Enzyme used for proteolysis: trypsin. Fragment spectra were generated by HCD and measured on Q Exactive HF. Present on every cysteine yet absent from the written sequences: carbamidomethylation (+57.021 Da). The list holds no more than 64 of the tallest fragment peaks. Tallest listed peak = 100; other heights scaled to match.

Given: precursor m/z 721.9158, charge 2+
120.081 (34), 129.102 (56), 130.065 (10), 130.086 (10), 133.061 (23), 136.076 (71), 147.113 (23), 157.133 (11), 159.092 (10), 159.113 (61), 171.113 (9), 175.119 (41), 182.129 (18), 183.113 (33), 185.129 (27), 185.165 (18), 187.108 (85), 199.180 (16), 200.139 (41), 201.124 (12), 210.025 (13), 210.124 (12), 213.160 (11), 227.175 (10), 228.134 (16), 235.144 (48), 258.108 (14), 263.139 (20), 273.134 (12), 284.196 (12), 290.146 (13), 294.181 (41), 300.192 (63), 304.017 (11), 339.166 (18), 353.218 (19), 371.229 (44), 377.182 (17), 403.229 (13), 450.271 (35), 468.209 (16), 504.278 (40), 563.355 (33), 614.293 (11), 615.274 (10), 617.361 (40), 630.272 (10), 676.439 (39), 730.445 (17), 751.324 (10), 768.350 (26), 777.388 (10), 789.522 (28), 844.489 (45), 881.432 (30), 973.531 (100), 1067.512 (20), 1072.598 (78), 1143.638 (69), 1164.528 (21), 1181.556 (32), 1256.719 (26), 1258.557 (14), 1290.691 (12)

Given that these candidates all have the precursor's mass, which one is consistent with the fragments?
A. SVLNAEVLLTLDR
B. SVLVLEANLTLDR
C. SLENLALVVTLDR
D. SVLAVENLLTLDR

Answer: D
Matched b and y ions by option: 10 for A, 9 for B, 5 for C and 14 for D.

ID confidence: 99%
Peak identities: internal LA-28 (157.133); a2 (159.113); internal AV (171.113); y1 (175.119); internal LA (185.129); internal VL-28 (185.165); b2 (187.108); internal LL-28 (199.180); internal VL (213.160); internal LL (227.175); internal VLA (284.196); y2 (290.146); b3 (300.192); b4-18 (353.218); b4 (371.229); y3 (403.229); y4 (504.278); y5 (617.361); y6 (730.445); y7 (844.489); y8 (973.531); y9 (1072.598); y10 (1143.638); y11 (1256.719)
Probable second peptide in the scan: QVQEFLKDGDDVIIIGVFK, 3+, precursor 721.73. Ions: y1 (147.113); b2 (228.134); y2 (294.181); y4 (450.271); y5 (563.355); y6 (676.439); y7 (789.522); y12 (1290.691)